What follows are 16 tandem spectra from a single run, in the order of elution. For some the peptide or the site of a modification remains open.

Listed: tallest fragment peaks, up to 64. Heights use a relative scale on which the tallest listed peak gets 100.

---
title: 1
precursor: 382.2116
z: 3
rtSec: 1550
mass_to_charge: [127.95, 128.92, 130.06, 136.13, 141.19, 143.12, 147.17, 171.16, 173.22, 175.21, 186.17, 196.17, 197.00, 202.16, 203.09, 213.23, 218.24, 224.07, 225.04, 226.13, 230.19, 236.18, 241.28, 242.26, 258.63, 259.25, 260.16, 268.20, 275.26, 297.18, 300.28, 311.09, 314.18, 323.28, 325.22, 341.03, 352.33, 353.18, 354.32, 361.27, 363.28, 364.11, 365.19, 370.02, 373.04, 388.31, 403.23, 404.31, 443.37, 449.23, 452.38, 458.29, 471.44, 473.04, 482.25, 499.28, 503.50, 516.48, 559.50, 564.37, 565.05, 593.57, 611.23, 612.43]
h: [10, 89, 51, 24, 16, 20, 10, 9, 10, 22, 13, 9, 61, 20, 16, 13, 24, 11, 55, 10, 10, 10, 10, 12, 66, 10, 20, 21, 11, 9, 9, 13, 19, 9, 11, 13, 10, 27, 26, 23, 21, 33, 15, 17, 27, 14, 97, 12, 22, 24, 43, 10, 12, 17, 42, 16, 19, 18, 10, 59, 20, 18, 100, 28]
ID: QLEEEIK[+57.0215]AK
Probability correct: 0.70
Neutral mass: 1143.613 Da
Fragment annotation: 147.17 (y1); 218.24 (y2); 258.63 (y4^2); 323.28 (y5^2); 353.18 (b3-H2O); 403.23 (y3); 404.31 (y3+i); 452.38 (y7^2); 516.48 (y4)

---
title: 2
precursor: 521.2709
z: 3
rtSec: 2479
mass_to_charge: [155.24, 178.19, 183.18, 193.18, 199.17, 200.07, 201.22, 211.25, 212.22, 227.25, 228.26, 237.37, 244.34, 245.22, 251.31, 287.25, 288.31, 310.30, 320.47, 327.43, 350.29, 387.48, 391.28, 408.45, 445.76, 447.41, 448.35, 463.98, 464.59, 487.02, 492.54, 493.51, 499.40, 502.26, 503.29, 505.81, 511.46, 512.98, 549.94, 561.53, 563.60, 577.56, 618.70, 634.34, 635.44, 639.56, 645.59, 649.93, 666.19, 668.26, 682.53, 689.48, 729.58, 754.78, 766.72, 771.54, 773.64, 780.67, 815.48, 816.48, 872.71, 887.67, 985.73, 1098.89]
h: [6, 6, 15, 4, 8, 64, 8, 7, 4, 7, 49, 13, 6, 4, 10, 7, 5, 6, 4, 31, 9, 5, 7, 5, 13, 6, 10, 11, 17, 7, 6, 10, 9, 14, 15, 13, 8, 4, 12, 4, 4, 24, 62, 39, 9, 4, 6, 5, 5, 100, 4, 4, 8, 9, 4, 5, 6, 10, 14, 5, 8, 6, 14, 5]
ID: NLVHIITHGEEK[+57.0215]D
Probability correct: 0.30
Other candidates: NLVHIITHGE[+57.0215]EKD (prob. 0.15); NLVHIITHGEE[+57.0215]KD (prob. 0.10); NLVHIITHGEEKD[+57.0215] (prob. 0.05)
Too few site-determining ions to place the modification firmly.
Neutral mass: 1560.791 Da
Fragment annotation, taking the likeliest candidate: 200.07 (a2); 211.25 (b2-NH3); 228.26 (b2); 327.43 (b3); 445.76 (y11^3); 447.41 (b4-NH3); 448.35 (y3); 464.59 (b4); 493.51 (y8^2 or b9^2); 549.94 (y9^2); 577.56 (b5 or y4); 618.70 (y10^2); 634.34 (y5); 635.44 (y5+i); 668.26 (y11^2); 771.54 (y6); 773.64 (b7-H2O); 872.71 (y7); 985.73 (b9 or y8); 1098.89 (y9)

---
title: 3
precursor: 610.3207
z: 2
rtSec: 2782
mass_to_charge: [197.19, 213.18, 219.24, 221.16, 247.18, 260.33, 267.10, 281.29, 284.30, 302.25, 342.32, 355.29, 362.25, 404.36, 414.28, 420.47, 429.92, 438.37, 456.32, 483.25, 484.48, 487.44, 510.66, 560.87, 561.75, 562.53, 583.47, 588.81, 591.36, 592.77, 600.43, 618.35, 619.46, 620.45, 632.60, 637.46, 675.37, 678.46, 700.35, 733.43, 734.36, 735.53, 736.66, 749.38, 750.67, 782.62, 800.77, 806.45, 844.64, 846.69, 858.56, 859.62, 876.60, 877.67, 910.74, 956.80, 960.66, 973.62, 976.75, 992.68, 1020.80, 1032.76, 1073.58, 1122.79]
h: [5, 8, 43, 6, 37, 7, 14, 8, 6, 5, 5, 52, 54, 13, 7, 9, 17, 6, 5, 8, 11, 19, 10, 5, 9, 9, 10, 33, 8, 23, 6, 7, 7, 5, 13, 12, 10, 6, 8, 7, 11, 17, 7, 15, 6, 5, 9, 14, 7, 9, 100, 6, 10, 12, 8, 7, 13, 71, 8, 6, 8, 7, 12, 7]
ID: VFDPEGK[+43.0058]GSLK
Probability correct: 0.80
Neutral mass: 1218.627 Da
Fragment annotation: 219.24 (a2); 247.18 (b2); 260.33 (y2); 362.25 (b3); 404.36 (y4); 429.92 (y8^2); 487.44 (y9^2); 560.87 (y10^2); 632.60 (y6); 858.56 (y8); 859.62 (y8+i); 960.66 (b9); 973.62 (y9); 1073.58 (b10)

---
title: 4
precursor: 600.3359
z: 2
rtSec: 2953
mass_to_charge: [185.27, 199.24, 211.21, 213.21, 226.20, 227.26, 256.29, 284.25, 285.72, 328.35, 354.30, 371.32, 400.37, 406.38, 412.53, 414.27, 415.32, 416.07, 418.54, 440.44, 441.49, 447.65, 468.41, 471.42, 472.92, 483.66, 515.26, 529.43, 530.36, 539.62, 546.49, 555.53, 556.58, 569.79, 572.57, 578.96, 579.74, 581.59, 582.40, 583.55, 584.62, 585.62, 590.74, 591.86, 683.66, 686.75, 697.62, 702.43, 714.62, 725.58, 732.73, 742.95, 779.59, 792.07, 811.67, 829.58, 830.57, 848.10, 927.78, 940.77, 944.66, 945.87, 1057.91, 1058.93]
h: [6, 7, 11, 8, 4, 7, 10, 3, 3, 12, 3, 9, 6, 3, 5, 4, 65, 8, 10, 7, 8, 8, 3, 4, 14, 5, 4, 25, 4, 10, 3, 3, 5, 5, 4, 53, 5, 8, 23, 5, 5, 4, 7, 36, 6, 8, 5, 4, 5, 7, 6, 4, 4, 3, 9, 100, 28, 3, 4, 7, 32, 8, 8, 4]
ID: [+43.0058]-VLDPEGKGTIK
Probability correct: 0.85
Share of listed intensity explained: 47%
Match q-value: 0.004
Neutral mass: 1198.657 Da
Fragment annotation: 256.29 (b2); 371.32 (b3); 400.37 (y4-H2O); 415.32 (y8^2); 418.54 (y4); 440.44 (a4); 468.41 (b4); 472.92 (y9^2); 529.43 (y5-NH3 or y10^2); 546.49 (y5); 714.62 (y7-H2O); 829.58 (y8); 830.57 (y8+i); 944.66 (y9); 1057.91 (y10); 1058.93 (y10+i)

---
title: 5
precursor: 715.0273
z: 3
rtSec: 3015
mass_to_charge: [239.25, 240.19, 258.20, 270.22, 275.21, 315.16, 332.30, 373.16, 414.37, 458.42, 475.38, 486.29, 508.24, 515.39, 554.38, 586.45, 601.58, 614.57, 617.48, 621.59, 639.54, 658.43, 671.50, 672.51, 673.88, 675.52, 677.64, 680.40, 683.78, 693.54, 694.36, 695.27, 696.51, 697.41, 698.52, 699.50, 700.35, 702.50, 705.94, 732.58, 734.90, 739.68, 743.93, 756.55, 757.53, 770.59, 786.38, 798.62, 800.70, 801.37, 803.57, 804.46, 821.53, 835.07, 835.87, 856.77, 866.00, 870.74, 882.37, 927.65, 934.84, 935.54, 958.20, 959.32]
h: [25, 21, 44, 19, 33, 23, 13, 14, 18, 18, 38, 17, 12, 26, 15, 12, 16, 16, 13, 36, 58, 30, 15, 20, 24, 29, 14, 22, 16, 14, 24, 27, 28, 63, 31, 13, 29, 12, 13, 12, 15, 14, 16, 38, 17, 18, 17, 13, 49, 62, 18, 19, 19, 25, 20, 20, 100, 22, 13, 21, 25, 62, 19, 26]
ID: LDK[+57.0215]ENVLDRAEQAEAEQK
Probability correct: 0.40
Other candidates: [+57.0215]-LDKENVLDRAEQAEAEQK (prob. 0.25); LDKE[+57.0215]NVLDRAEQAEAEQK (prob. 0.05)
Too few site-determining ions to place the modification firmly.
Neutral mass: 2142.060 Da
Fragment annotation, taking the likeliest candidate: 275.21 (y2); 414.37 (b3); 475.38 (y4); 586.45 (y5-H2O); 658.43 (y6-NH3); 675.52 (y6); 734.90 (b12^2 or y13-H2O^2); 743.93 (y13^2); 756.55 (b6); 757.53 (b6+i); 770.59 (b13^2); 801.37 (y14^2); 803.57 (y7); 835.07 (b14^2); 870.74 (b15^2); 958.20 (y16^2)

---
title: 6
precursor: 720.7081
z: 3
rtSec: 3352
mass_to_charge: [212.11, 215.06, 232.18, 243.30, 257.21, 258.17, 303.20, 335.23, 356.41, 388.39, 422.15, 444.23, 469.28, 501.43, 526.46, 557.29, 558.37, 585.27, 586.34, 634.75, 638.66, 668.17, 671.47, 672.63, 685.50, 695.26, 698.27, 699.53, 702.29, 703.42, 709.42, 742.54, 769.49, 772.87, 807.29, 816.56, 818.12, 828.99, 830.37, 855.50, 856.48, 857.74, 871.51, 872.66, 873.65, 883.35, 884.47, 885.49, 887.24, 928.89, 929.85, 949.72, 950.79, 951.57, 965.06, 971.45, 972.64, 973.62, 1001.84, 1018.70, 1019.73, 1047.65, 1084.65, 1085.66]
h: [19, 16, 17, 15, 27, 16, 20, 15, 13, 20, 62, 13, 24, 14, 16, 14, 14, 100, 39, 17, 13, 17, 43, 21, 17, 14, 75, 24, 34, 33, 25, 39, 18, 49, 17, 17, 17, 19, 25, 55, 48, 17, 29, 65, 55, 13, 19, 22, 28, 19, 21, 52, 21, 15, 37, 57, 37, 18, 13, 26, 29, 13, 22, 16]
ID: ASTHETWAYGK[+57.0215]EQILLQK
Probability correct: 0.65
Other candidates: ASTHETWAYGKE[+57.0215]QILLQK (prob. 0.05)
Too few site-determining ions to place the modification firmly.
Neutral mass: 2159.102 Da
Fragment annotation, taking the likeliest candidate: 232.18 (a3); 257.21 (y2-H2O); 388.39 (y3); 501.43 (y4); 557.29 (y9^2); 668.17 (y16^3); 742.54 (y6); 818.12 (y13^2); 830.37 (b14^2); 871.51 (y7); 884.47 (b8); 887.24 (b15^2); 1001.84 (y16^2); 1047.65 (b9)

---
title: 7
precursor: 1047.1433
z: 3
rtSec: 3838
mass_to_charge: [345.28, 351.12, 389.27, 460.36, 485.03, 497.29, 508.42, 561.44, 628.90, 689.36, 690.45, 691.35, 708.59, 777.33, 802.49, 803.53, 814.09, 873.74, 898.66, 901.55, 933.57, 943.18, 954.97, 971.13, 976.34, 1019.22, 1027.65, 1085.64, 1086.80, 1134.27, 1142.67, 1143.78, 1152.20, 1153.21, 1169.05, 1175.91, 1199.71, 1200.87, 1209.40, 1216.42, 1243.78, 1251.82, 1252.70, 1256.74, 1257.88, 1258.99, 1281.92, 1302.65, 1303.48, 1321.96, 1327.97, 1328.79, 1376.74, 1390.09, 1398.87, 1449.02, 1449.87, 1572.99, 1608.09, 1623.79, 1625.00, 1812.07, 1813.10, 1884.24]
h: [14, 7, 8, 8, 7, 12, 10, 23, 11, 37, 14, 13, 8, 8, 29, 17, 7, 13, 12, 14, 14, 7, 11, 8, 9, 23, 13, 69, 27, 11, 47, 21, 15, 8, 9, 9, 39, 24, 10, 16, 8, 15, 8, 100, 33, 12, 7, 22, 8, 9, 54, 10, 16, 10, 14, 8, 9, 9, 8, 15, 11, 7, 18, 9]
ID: MEQFTAQNEEEKTGGMAGGGPDALQTDGLR via the M+1 peak
Probability correct: 0.55
Other candidates: MEQFTAQN[+0.9840]EEEKTGGMAGGGPDALQTDGLR (prob. 0.20); MEQFTAQ[+0.9840]NEEEKTGGMAGGGPDALQTDGLR (prob. 0.15)
Neutral mass: 3138.408 Da (M+1 peak)
Fragment annotation, taking the likeliest candidate: 345.28 (y3); 389.27 (b3); 460.36 (y4); 561.44 (y5); 628.90 (y13^2); 689.36 (y6); 690.45 (y6+i); 802.49 (y7); 803.53 (y7+i); 901.55 (y19^2); 1027.65 (b20^2); 1085.64 (y10); 1086.80 (y10+i); 1142.67 (y11); 1143.78 (y11+i); 1152.20 (y23^2); 1169.05 (b23^2); 1199.71 (y12); 1200.87 (y12+i); 1216.42 (y24^2); 1251.82 (y25^2); 1256.74 (y13); 1257.88 (y13+i); 1327.97 (y14); 1328.79 (y14+i); 1623.79 (b14)

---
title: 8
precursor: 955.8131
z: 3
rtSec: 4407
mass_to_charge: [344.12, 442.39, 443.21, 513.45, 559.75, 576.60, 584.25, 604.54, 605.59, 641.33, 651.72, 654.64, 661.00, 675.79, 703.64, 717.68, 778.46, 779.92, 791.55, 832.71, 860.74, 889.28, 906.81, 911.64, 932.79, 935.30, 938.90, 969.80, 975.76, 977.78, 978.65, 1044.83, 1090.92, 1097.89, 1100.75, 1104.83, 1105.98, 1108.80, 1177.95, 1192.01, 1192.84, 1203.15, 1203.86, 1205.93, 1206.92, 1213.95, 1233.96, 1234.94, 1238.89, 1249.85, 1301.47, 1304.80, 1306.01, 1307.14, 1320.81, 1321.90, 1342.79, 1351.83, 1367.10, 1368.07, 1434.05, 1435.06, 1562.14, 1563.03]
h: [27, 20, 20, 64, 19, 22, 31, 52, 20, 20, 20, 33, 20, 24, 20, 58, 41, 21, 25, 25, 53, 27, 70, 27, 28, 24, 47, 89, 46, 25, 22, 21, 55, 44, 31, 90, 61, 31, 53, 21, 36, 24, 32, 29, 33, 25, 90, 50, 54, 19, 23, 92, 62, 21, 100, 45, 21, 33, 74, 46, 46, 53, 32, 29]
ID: ALQEAHQQALDDLQAEEDK[+57.0215]VNTLTK
Probability correct: 0.60
Other candidates: ALQEAHQQALDDLQAEED[+57.0215]KVNTLTK (prob. 0.05)
Too few site-determining ions to place the modification firmly.
Neutral mass: 2864.417 Da
Fragment annotation, taking the likeliest candidate: 442.39 (b4); 513.45 (b5); 576.60 (y5); 661.00 (b12^2); 675.79 (y6); 778.46 (b7); 860.74 (y7); 906.81 (b8); 975.76 (y8); 977.78 (b9); 1044.83 (y18^2); 1090.92 (b10); 1104.83 (y9); 1105.98 (y9+i); 1108.80 (y19^2); 1205.93 (b11); 1233.96 (y10); 1234.94 (y10+i); 1304.80 (y11); 1320.81 (b12); 1321.90 (b12+i); 1434.05 (b13); 1562.14 (b14); 1563.03 (b14+i)

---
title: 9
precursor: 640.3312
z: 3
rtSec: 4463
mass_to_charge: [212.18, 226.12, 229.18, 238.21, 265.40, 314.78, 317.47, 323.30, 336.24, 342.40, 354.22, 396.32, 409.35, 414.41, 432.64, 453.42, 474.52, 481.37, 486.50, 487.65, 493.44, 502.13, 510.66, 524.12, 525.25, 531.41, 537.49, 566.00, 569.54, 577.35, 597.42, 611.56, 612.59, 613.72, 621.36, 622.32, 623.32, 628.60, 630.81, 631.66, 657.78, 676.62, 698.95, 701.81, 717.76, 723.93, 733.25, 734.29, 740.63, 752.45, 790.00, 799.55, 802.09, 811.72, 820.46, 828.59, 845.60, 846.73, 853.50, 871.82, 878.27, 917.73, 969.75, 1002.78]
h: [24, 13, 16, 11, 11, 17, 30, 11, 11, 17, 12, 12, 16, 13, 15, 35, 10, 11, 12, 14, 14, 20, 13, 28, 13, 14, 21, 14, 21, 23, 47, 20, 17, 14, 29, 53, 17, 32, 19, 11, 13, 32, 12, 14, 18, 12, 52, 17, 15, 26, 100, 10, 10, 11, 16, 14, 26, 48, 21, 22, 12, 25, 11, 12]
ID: [+57.0215]-VKNLTEEMAGLDETIAK
Probability correct: 0.20
Other candidates: VK[+57.0215]NLTEEMAGLDETIAK (prob. 0.15); VKNLTE[+57.0215]EMAGLDETIAK (prob. 0.05)
Too few site-determining ions to place the modification firmly.
Neutral mass: 1917.972 Da
Fragment annotation, taking the likeliest candidate: 432.64 (y4); 502.13 (b8^2); 537.49 (b9^2); 566.00 (b10^2); 622.32 (b11^2); 676.62 (y6); 846.73 (y8); 871.82 (b7); 917.73 (y9); 1002.78 (b8)

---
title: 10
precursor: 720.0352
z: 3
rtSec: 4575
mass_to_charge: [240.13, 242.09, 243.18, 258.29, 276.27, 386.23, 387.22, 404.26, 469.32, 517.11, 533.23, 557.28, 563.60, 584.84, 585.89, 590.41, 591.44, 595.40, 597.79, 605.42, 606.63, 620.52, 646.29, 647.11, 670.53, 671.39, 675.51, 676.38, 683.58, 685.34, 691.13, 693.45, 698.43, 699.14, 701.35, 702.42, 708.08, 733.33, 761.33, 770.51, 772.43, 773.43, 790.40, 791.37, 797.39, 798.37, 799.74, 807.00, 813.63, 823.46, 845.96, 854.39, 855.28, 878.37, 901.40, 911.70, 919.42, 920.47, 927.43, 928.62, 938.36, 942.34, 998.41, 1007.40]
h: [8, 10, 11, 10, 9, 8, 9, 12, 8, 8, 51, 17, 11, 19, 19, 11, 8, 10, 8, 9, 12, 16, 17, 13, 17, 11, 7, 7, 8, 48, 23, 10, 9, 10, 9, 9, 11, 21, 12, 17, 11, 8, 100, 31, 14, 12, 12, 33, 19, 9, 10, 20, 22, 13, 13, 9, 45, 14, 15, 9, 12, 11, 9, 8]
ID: [+57.0215]-IKLEQQVDDLEGSLEQEK
Probability correct: 0.30
Other candidates: IK[+57.0215]LEQQVDDLEGSLEQEK (prob. 0.20); IKLE[+57.0215]QQVDDLEGSLEQEK (prob. 0.20)
Too few site-determining ions to place the modification firmly.
Neutral mass: 2157.084 Da
Fragment annotation, taking the likeliest candidate: 276.27 (y2); 386.23 (y3-H2O); 404.26 (y3); 533.23 (y4); 620.52 (b10^2); 646.29 (y5); 685.34 (b11^2); 733.33 (y6); 790.40 (y7); 791.37 (y7+i); 797.39 (b6); 813.63 (b14^2); 901.40 (y8-H2O); 919.42 (y8); 920.47 (y8+i)

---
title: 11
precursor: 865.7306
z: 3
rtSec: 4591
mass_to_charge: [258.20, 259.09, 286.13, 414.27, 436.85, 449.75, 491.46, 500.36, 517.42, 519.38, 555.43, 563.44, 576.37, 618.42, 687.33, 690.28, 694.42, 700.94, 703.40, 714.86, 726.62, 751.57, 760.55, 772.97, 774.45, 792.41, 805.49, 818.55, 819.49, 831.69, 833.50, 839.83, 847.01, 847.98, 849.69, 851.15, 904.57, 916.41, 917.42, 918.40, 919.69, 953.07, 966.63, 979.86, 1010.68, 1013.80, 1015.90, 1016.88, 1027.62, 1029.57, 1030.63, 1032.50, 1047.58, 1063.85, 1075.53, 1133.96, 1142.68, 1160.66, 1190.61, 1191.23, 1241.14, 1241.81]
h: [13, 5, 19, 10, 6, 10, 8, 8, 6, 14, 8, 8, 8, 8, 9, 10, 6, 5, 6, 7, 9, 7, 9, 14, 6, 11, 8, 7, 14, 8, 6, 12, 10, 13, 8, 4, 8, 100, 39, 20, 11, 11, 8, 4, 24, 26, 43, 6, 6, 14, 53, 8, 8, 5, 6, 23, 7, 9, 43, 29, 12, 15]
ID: ITDDMDQVELKEFNPNEQSWR via the M+1 peak
Probability correct: 0.75
Other candidates: ITDDMDQVELKEFN[+0.9840]PNEQSWR (prob. 0.05)
The 1 Da shift has two readings: isotope or deamidation.
Neutral mass: 2594.170 Da (M+1 peak)
Fragment annotation, taking the likeliest candidate: 576.37 (y4 or b5); 687.33 (y5-H2O); 819.49 (y6 or b7); 839.83 (b14^2); 916.41 (y7); 917.42 (y7+i); 1029.57 (b9-H2O); 1030.63 (y8); 1047.58 (b9); 1075.53 (y17^2); 1142.68 (b10-H2O); 1160.66 (b10); 1190.61 (y19^2); 1241.14 (y20^2)

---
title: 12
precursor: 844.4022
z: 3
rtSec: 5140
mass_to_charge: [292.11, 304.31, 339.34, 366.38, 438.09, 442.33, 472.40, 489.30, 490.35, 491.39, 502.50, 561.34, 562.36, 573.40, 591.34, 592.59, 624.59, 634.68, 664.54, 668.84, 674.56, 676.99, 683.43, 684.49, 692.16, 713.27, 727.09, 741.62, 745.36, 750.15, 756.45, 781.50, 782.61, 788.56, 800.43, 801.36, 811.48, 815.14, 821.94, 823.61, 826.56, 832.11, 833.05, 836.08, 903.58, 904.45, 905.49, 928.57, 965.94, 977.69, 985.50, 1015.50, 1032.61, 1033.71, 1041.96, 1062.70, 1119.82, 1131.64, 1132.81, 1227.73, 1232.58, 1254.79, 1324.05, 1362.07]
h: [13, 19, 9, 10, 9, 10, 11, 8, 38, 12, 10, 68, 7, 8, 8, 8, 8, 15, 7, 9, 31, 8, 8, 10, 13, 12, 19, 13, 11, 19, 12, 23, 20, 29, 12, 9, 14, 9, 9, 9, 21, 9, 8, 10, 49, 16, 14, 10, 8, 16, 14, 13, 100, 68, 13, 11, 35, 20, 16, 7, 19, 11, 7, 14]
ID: DKLDKYFMEQTVEDNLAWER via the M+1 peak
Probability correct: 0.90
Share of listed intensity explained: 51%
Neutral mass: 2530.185 Da (M+1 peak)
Fragment annotation: 304.31 (y2); 339.34 (b3-H2O); 472.40 (b4); 490.35 (y3); 491.39 (y3+i); 561.34 (y4); 562.36 (y4+i); 674.56 (y5); 750.15 (b12^2); 788.56 (y6); 903.58 (y7); 904.45 (y7+i); 965.94 (y15^2); 985.50 (b16^2); 1032.61 (y8); 1033.71 (y8+i); 1131.64 (y9); 1132.81 (y9+i); 1232.58 (y10)

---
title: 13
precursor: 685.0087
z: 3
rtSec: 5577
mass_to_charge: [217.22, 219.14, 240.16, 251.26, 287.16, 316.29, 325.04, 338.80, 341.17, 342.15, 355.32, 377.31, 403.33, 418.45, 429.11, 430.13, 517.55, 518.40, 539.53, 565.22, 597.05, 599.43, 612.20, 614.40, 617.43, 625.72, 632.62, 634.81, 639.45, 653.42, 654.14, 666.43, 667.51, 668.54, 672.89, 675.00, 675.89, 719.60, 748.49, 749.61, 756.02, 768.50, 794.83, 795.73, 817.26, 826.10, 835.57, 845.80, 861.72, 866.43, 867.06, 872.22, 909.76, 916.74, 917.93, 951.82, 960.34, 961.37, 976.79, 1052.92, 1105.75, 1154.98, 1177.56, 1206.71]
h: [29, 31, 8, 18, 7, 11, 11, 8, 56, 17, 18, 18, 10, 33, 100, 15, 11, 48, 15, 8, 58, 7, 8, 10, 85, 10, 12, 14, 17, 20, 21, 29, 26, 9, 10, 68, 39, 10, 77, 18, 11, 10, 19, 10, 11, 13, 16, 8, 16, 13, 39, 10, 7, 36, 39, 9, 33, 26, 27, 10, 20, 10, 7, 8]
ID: HRLQNE[+57.0215]IEDLMVDVER
Probability correct: 0.30
Other candidates: [+57.0215]-HRLQNEIEDLMVDVER (prob. 0.20); H[+57.0215]RLQNEIEDLMVDVER (prob. 0.20)
Too few site-determining ions to place the modification firmly.
Neutral mass: 2052.004 Da
Fragment annotation, taking the likeliest candidate: 287.16 (y2-NH3); 403.33 (y3); 418.45 (b6^2); 518.40 (y4); 539.53 (b8^2); 597.05 (b9^2); 599.43 (y5-H2O); 617.43 (y5); 639.45 (y15^3); 653.42 (b10^2); 748.49 (y6); 749.61 (y6+i); 768.50 (b12^2); 826.10 (b13^2); 835.57 (b6); 1105.75 (y9)

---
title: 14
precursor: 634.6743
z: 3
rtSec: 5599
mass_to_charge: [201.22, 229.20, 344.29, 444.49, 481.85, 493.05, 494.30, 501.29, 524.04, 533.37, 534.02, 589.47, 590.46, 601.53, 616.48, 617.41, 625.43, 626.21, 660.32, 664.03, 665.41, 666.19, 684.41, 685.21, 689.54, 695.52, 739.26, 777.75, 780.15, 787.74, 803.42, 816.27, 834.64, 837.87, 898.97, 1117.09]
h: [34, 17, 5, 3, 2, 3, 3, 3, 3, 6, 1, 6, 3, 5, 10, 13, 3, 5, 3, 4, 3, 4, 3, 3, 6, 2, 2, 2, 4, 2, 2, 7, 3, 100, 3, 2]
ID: DIDDLELTLAK[+43.0058]VEKEK
Probability correct: 0.30
Other candidates: DIDDLELTLAKVEK[+43.0058]EK (prob. 0.05)
Too few site-determining ions to place the modification firmly.
Neutral mass: 1901.001 Da
Fragment annotation, taking the likeliest candidate: 201.22 (a2); 229.20 (b2); 344.29 (b3); 444.49 (y11^3); 494.30 (y8^2); 533.37 (y4); 601.53 (y10^2); 666.19 (y11^2); 780.15 (y13^2); 803.42 (y6); 837.87 (y14^2)

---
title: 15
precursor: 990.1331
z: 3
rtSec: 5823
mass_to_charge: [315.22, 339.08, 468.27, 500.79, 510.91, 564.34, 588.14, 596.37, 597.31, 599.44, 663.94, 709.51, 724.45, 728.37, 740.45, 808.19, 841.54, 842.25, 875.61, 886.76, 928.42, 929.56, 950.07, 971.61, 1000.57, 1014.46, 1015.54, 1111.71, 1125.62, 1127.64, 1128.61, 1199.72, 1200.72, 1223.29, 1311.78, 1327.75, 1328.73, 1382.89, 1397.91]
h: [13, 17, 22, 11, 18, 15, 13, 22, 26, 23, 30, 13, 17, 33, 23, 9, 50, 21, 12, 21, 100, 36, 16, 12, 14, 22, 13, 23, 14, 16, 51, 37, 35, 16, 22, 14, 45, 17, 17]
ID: [+43.0058]-QIEQEKSELQAALEEAEASLEHEEGK
Probability correct: 0.35
Neutral mass: 2967.377 Da
Fragment annotation: 315.22 (y3-H2O); 599.44 (y5); 724.45 (y20^3); 728.37 (y6); 841.54 (y7); 928.42 (y8); 929.56 (y8+i); 1111.71 (b9-NH3 or y10-NH3); 1128.61 (y10); 1199.72 (y11); 1200.72 (y11+i); 1311.78 (y12-NH3); 1327.75 (b11); 1328.73 (y12)

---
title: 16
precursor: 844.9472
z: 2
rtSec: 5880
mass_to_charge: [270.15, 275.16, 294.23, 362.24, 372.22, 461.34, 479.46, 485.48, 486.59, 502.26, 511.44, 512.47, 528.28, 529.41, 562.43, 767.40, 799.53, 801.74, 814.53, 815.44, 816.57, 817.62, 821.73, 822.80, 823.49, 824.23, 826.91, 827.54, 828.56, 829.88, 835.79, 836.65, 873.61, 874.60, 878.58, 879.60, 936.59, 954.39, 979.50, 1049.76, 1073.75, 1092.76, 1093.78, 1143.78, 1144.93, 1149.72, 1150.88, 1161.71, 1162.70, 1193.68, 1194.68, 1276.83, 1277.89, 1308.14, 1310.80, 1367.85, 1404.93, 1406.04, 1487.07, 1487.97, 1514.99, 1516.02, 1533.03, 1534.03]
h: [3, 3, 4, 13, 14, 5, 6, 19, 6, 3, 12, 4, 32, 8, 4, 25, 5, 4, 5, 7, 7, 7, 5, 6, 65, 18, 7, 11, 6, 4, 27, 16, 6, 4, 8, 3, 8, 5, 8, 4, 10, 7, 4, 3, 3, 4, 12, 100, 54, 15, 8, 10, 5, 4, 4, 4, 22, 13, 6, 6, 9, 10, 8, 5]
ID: unidentified
Neutral mass: 1687.880 Da

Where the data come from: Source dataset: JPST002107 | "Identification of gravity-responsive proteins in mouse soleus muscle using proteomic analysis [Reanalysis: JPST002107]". Sample source (organism): Mus musculus. Protease for the digest: trypsin. Mass spectrometer: LTQ Orbitrap Elite. Fragmentation method: CID. Fragment m/z values are accurate only to about 0.5.